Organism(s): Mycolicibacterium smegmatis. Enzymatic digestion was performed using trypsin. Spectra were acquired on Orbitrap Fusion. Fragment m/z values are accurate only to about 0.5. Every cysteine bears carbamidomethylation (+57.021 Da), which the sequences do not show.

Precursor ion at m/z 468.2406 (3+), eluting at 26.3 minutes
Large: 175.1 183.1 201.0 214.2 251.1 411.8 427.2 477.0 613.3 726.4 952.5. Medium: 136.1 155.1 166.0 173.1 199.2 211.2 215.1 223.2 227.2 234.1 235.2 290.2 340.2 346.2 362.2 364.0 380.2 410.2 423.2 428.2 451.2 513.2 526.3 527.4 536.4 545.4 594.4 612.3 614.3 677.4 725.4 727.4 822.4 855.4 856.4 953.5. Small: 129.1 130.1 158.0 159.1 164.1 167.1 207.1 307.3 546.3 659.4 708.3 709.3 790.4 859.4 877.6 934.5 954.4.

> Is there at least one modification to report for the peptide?
No, none to report.

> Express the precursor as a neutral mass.
1401.700 Da [(m/z − 1.00728) × 3].

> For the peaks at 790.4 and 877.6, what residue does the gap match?
Gap 87.2: serine (S), residue mass 87.0.

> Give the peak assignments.
175.1 (y1 +R), 290.2 (y2 +D), 427.2 (y3 +H), 214.2 (y3(2+)), 526.3 (y4 +V), 613.3 (y5 +S), 307.3 (y5(2+)), 726.4 (y6 +L), 855.4 (y7 +E), 952.5 (y8 +P), 477.0 (y8(2+)), 545.4 (y9(2+) +H), 201.0 (b2 +AE), 451.2 (b4 +IH), 677.4 (b6 +PE), 790.4 (b7 +L), 877.6 (b8 +S), 158.0 (y1-NH3), 410.2 (y3-NH3), 708.3 (y6-H2O), 934.5 (y8-H2O), 859.4 (b8-H2O), 173.1 (a2), 423.2 (a4), 364.0 (y6(2+) or y9(3+)), 614.3 (y5 13C), 727.4 (y6 13C), 856.4 (y7 13C), 953.5 (y8 13C)

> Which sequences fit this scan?
AEIHPELSVHDR
Certainty: 0.99